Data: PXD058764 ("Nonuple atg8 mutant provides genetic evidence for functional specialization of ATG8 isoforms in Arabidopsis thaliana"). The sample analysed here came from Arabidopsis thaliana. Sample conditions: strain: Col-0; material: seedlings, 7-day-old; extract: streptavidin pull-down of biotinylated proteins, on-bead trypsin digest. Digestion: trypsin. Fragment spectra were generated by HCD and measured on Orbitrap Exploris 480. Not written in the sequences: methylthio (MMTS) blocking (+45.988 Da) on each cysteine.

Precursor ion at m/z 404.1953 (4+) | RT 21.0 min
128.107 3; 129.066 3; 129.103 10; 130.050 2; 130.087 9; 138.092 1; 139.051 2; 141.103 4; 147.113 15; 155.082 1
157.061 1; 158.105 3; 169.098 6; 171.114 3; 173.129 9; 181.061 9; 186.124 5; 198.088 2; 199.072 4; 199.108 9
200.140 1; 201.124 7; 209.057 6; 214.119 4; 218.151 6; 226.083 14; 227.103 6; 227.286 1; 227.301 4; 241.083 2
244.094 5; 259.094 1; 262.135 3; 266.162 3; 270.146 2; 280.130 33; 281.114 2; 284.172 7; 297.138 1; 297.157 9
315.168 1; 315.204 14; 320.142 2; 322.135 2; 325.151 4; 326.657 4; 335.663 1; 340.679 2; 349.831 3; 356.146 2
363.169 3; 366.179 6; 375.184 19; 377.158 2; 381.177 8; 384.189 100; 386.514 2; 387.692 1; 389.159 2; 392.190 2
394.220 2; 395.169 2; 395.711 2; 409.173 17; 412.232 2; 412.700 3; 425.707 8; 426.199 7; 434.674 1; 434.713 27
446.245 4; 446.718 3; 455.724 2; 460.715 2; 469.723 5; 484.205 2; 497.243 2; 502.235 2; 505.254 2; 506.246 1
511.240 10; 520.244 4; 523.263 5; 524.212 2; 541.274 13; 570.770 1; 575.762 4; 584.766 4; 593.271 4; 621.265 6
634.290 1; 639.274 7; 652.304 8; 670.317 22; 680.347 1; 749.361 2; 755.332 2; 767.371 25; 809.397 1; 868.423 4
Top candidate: RKHEEEETEMPAK
P(correct): 90%
Modified residues: none; Elemental formula: C66H108N20O25S; Mass error: +0.4 ppm; Share of listed intensity explained: 17%; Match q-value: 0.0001; Precursor neutral mass: 1612.752 Da
Annotation: y1 (147.113) | y2 (218.151) | y3 (315.204) | y3++ (158.105) | y4 (446.245) | b5 (680.347) | b5++ (340.679) | b6 (809.397) | b7++ (469.723) | b8++ (520.244) | b9++ (584.766) | y1-H2O (129.103) | y1-NH3 (130.087) | y2-H2O (200.140) | y2-NH3 (201.124) | b7-H2O++ (460.715) | b8-H2O++ (511.240) | b9-H2O++ (575.762)